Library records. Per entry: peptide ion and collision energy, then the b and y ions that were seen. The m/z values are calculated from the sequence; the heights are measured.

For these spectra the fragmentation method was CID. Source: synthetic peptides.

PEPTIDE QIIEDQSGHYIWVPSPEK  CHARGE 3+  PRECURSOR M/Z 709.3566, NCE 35
mz[1666.822]=1 (b14) | mz[1399.700]=1 (y12) | mz[1312.668]=1 (y11)
mz[1284.622]=1 (b11) | mz[1255.647]=1 (y10) | mz[1171.538]=1 (b10)
mz[1118.588]=8 (y9) | mz[1008.474]=1 (b9) | mz[999.502]=10 (y17++)
mz[990.479]=7 (b17++) | mz[955.525]=16 (y8) | mz[942.960]=73 (y16++)
mz[925.957]=4 (b16++) | mz[886.418]=54 (y15++) | mz[877.431]=18 (b15++)
mz[871.416]=5 (b8) | mz[842.441]=63 (y7) | mz[833.915]=10 (b14++)
mz[821.897]=34 (y14++) | mz[814.394]=3 (b7) | mz[785.388]=7 (b13++)
mz[764.383]=21 (y13++) | mz[735.854]=5 (b12++) | mz[727.362]=33 (b6)
mz[700.354]=100 (y12++) | mz[656.361]=35 (y6) | mz[642.815]=7 (b11++)
mz[628.327]=7 (y10++) | mz[599.304]=5 (b5) | mz[586.273]=9 (b10++)
mz[557.293]=62 (y5) | mz[504.741]=4 (b9++) | mz[484.277]=3 (b4)
mz[478.266]=4 (y8++) | mz[460.240]=6 (y4) | mz[421.724]=3 (y7++)
mz[373.208]=7 (y3) | mz[355.234]=4 (b3) | mz[328.684]=4 (y6++)
mz[279.150]=2 (y5++) | mz[276.155]=2 (y2) | mz[242.150]=3 (b2)
mz[230.624]=1 (y4++)

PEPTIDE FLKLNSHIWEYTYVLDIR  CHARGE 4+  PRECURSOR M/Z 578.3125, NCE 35
mz[1171.599]=1 (y9) | mz[1139.636]=1 (b9) | mz[1082.083]=1 (y17++)
mz[1068.562]=1 (b17++) | mz[1042.557]=1 (y8) | mz[1025.542]=1 (y16++)
mz[1012.020]=1 (b16++) | mz[961.494]=1 (y15++) | mz[954.506]=1 (b15++)
mz[953.557]=1 (b8) | mz[897.964]=43 (b14++) | mz[879.493]=2 (y7)
mz[848.430]=100 (b13++) | mz[847.930]=1 (y13++) | mz[840.473]=15 (b7)
mz[804.414]=1 (y12++) | mz[778.446]=11 (y6) | mz[766.898]=60 (b12++)
mz[735.885]=1 (y11++) | mz[721.725]=1 (y17+++) | mz[716.375]=22 (b11++)
mz[712.710]=2 (b17+++) | mz[703.414]=2 (b6) | mz[679.343]=1 (y10++)
mz[636.673]=17 (b15+++) | mz[634.843]=6 (b10++) | mz[616.382]=13 (b5)
mz[615.382]=37 (y5) | mz[598.979]=26 (b14+++) | mz[586.303]=1 (y9++)
mz[570.322]=4 (b9++) | mz[536.612]=1 (y12+++) | mz[516.314]=86 (y4)
mz[502.339]=6 (b4) | mz[477.282]=2 (b8++) | mz[440.250]=3 (y7++)
mz[423.564]=1 (b10+++) | mz[403.230]=33 (y3) | mz[389.727]=14 (y6++)
mz[389.255]=1 (b3) | mz[380.550]=1 (b9+++) | mz[352.211]=1 (b6++)
mz[318.524]=1 (b8+++) | mz[308.195]=13 (y5++) | mz[288.203]=21 (y2)
mz[280.829]=1 (b7+++) | mz[261.160]=1 (b2) | mz[258.661]=11 (y4++)
mz[202.119]=1 (y3++) | mz[195.131]=1 (b3++) | mz[175.119]=1 (y1)

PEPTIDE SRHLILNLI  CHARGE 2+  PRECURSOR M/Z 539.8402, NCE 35
mz[947.578]=1 (b8) | mz[835.540]=6 (y7) | mz[834.494]=8 (b7)
mz[720.452]=12 (b6) | mz[698.481]=1 (y6) | mz[607.367]=18 (b5)
mz[585.397]=2 (y5) | mz[496.324]=1 (y8++) | mz[494.283]=6 (b4)
mz[474.293]=100 (b8++) | mz[472.313]=7 (y4) | mz[418.274]=34 (y7++)
mz[417.751]=34 (b7++) | mz[381.199]=1 (b3) | mz[360.729]=2 (b6++)
mz[359.229]=2 (y3) | mz[304.187]=1 (b5++) | mz[245.186]=4 (y2)
mz[244.140]=2 (b2)

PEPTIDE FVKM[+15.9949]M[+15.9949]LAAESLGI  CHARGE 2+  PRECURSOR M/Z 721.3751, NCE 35
mz[1310.648]=3 (b12) | mz[1294.675]=1 (y12) | mz[1253.627]=7 (b11)
mz[1195.606]=27 (y11) | mz[1140.543]=31 (b10) | mz[1067.511]=12 (y10)
mz[1053.511]=77 (b9) | mz[924.468]=65 (b8) | mz[920.476]=4 (y9)
mz[853.431]=84 (b7) | mz[782.394]=53 (b6) | mz[773.440]=11 (y8)
mz[669.310]=19 (b5) | mz[660.356]=26 (y7) | mz[655.828]=89 (b12++)
mz[627.317]=100 (b11++) | mz[598.307]=19 (y11++) | mz[589.319]=49 (y6)
mz[570.775]=61 (b10++) | mz[527.259]=17 (b9++) | mz[522.274]=7 (b4)
mz[518.282]=51 (y5) | mz[427.219]=3 (b7++) | mz[389.239]=25 (y4)
mz[375.239]=2 (b3) | mz[302.207]=11 (y3) | mz[247.144]=5 (b2)

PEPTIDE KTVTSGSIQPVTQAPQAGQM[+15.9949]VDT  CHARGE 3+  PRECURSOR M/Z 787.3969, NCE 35
mz[1458.689]=9 (y14) | mz[1398.759]=7 (b14) | mz[1361.637]=1 (y13)
mz[1327.722]=2 (b13) | mz[1262.568]=11 (y12) | mz[1199.663]=3 (b12)
mz[1161.521]=8 (y11) | mz[1121.063]=36 (b22++) | mz[1098.615]=6 (b11)
mz[1063.549]=70 (b21++) | mz[1033.462]=16 (y10) | mz[1014.015]=25 (b20++)
mz[999.547]=2 (b10) | mz[962.425]=47 (y9) | mz[940.497]=17 (b19++)
mz[902.494]=85 (b9) | mz[876.468]=5 (b18++) | mz[865.372]=2 (y8)
mz[847.957]=23 (b17++) | mz[812.439]=14 (b16++) | mz[774.436]=33 (b8)
mz[748.409]=15 (b15++) | mz[737.313]=14 (y7) | mz[699.883]=100 (b14++)
mz[666.276]=8 (y6) | mz[664.364]=12 (b13++) | mz[661.352]=6 (b7)
mz[609.255]=5 (y5) | mz[600.335]=11 (b12++) | mz[574.320]=5 (b6)
mz[549.811]=13 (b11++) | mz[517.298]=3 (b5) | mz[500.277]=2 (b10++)
mz[481.196]=7 (y4) | mz[451.751]=9 (b9++) | mz[430.266]=3 (b4)
mz[334.161]=2 (y3) | mz[331.179]=1 (b7++) | mz[329.218]=2 (b3)
mz[259.153]=1 (b5++) | mz[235.092]=2 (y2) | mz[230.150]=1 (b2)

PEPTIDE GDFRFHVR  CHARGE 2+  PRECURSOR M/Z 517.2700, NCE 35
mz[976.511]=1 (y7) | mz[861.484]=1 (y6) | mz[859.421]=2 (b7)
mz[760.353]=1 (b6) | mz[714.416]=1 (y5) | mz[623.294]=1 (b5)
mz[558.315]=1 (y4) | mz[488.759]=2 (y7++) | mz[476.225]=1 (b4)
mz[431.246]=100 (y6++) | mz[430.214]=1 (b7++) | mz[411.246]=1 (y3)
mz[380.680]=1 (b6++) | mz[357.712]=1 (y5++) | mz[320.124]=1 (b3)
mz[312.150]=1 (b5++) | mz[274.187]=1 (y2) | mz[238.616]=1 (b4++)
mz[175.119]=1 (y1) | mz[173.056]=1 (b2)

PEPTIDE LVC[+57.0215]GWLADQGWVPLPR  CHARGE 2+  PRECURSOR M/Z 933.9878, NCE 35
mz[1692.857]=1 (b15) | mz[1654.816]=1 (y14) | mz[1595.804]=10 (b14)
mz[1494.785]=4 (y13) | mz[1482.720]=1 (b13) | mz[1437.764]=2 (y12)
mz[1385.667]=59 (b12) | mz[1286.599]=31 (b11) | mz[1251.684]=14 (y11)
mz[1138.600]=21 (y10) | mz[1100.519]=4 (b10) | mz[1067.563]=15 (y9)
mz[1043.498]=7 (b9) | mz[952.536]=8 (y8) | mz[915.439]=6 (b8)
mz[877.446]=1 (y15++) | mz[827.912]=5 (y14++) | mz[824.478]=15 (y7)
mz[800.412]=7 (b7) | mz[767.456]=6 (y6) | mz[729.375]=8 (b6)
mz[719.385]=1 (y12++) | mz[626.346]=1 (y11++) | mz[616.291]=4 (b5)
mz[581.377]=58 (y5) | mz[534.285]=1 (y9++) | mz[482.309]=100 (y4)
mz[430.212]=1 (b4) | mz[385.256]=2 (y3) | mz[373.190]=1 (b3)
mz[272.172]=5 (y2)